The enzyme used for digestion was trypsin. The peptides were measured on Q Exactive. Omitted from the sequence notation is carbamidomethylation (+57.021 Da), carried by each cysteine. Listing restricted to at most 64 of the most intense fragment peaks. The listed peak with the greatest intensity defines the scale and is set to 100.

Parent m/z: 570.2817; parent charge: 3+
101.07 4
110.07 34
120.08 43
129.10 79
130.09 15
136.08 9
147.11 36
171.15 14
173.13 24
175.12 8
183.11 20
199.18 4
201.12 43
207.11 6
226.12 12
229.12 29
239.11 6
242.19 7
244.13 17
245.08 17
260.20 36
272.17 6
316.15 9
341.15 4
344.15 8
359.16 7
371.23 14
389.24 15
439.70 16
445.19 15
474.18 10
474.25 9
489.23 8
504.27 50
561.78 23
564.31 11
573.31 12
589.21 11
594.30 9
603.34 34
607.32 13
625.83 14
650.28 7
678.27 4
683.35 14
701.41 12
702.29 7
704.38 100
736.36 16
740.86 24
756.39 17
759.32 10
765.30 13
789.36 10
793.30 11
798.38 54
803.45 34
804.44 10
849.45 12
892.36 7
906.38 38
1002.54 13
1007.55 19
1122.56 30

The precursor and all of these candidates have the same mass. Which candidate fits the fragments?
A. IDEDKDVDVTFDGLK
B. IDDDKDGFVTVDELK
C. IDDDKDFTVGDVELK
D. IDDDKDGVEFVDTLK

B
Matched b and y ion counts: 5 for A, 19 for B, 15 for C and 14 for D.

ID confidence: almost certain, 99%
Identified fragments: 120.08 immonium F, 129.10 y1-H2O, 130.09 y1-NH3, 147.11 y1, 201.12 a2, 229.12 b2, 242.19 y2-H2O, 244.13 int(DK), 245.08 int(DE), 260.20 y2, 316.15 a3, 344.15 b3, 359.16 int(DDK), 371.23 y3-H2O, 389.24 y3, 445.19 int(TVDE), 474.18 int(DDDK), 504.27 y4, 561.78 y10 2+, 603.34 y5, 625.83 y11 2+, 683.35 y12 2+, 702.29 b6, 704.38 y6, 740.86 y13 2+, 759.32 b7, 789.36 y14-H2O 2+, 798.38 y14 2+, 803.45 y7, 906.38 b8, 1007.55 y9, 1122.56 y10